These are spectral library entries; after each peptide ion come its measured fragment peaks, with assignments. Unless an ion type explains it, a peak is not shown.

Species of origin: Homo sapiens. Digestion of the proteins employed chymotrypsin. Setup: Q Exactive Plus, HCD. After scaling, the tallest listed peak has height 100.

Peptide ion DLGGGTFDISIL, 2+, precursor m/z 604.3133
120.081:12% [immonium F]
132.102:34% [y1]
201.123:100% [a2]
229.118:23% [b2]
245.186:16% [y2]
263.102:4% [int. FD]
273.118:4% [int. GGGT]
286.140:4% [b3]
364.150:4% [int. TFD]
421.171:6% [int. GTFD]
483.216:6% [b6-H2O]
501.228:6% [b6]
630.286:15% [b7-H2O]
648.297:10% [b7]
745.316:7% [b8-H2O]
763.323:18% [b8]
876.401:4% [b9]
945.430:9% [b10-H2O]
Certainty: confident, 99%

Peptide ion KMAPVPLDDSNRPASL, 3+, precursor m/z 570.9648
132.102:26% [y1]
169.097:8% [int. AP]
169.133:11% [int. PV-CO]
183.149:21% [int. PL-CO]
197.128:10% [int. PV]
211.144:8% [int. PL]
219.134:13% [y2]
326.170:21% [int. PLD]
331.178:15% [b3]
387.225:9% [y4]
428.232:9% [b4]
527.301:100% [b5]
592.798:16% [y11++]
657.368:14% [y6]
744.398:22% [y7]
790.395:7% [b15++]
859.432:24% [y8]
956.444:8% [y9-H2O]
957.430:7% [y9-NH3]
974.451:52% [y9]
1087.536:12% [y10]
Certainty: confident, 99%

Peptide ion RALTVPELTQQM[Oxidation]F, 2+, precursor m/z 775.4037
101.071:7% [immonium Q]
120.081:7% [immonium F]
187.144:8% [int. LT-CO]
215.139:7% [int. LT]
230.113:7% [int. TQ]
249.123:14% [y2-CH4SO]
257.124:8% [int. QQ]
276.101:6% [int. QM[Oxidation]]
313.121:33% [y2]
358.171:7% [int. TQQ]
423.169:17% [y3-H2O]
424.152:7% [y3-NH3]
441.179:11% [y3]
442.276:13% [b4]
491.289:7% [b9++]
513.349:39% [a5]
541.345:100% [b5]
619.349:7% [b11++]
697.352:9% [int. PELTQQ]
743.404:14% [parent-CH4SO++]
767.440:31% [b7]
852.529:6% [a8]
880.523:32% [b8]
953.577:6% [a9]
963.562:6% [b9-H2O]
981.570:23% [b9]
1009.463:22% [y8]
1081.632:13% [a10]
1109.631:30% [b10]
1209.700:10% [a11]
1237.689:25% [b11]
Certainty: confident, 99%